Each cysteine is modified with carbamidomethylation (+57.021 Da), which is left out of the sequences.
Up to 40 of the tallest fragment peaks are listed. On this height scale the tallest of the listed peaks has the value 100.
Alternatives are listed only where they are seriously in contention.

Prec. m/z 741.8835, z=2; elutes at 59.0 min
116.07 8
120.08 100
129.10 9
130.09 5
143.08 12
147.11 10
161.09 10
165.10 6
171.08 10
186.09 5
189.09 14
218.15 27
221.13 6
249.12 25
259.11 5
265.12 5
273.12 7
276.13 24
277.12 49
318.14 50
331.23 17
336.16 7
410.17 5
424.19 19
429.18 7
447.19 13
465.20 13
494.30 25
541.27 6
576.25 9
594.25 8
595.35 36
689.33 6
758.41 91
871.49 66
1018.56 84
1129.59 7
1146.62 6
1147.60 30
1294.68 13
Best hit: STFQ(deam)FLYTYIAK
ID confidence: 0.90
Competing matches: none
PTMs: deamidation on Q4; Calculated mass: 1481.7442 Da; Mass error: +5.5 ppm; Protein's organism: Homo sapiens; Order taken from the database: S1-T2
Fragment assignments: 147.11 y1, 218.15 y2, 331.23 y3, 494.30 y4, 595.35 y5, 758.41 y6, 871.49 y7, 1018.56 y8, 1147.60 y9, 1294.68 y10, 189.09 b2, 336.16 b3, 465.20 b4, 129.10 y1-H2O, 130.09 y1-NH3, 1129.59 y9-H2O, 171.08 b2-H2O, 318.14 b3-H2O, 447.19 b4-H2O, 594.25 b5-H2O, 161.09 a2, 221.13 internal TF-CO, 249.12 internal TF, 265.12 internal YT, 277.12 internal FQ(deam), 424.19 internal FQ(deam)F, 541.27 internal LYTY, 120.08 Imm-F

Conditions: Origin (species): Homo sapiens. Ion dissociation was performed by HCD.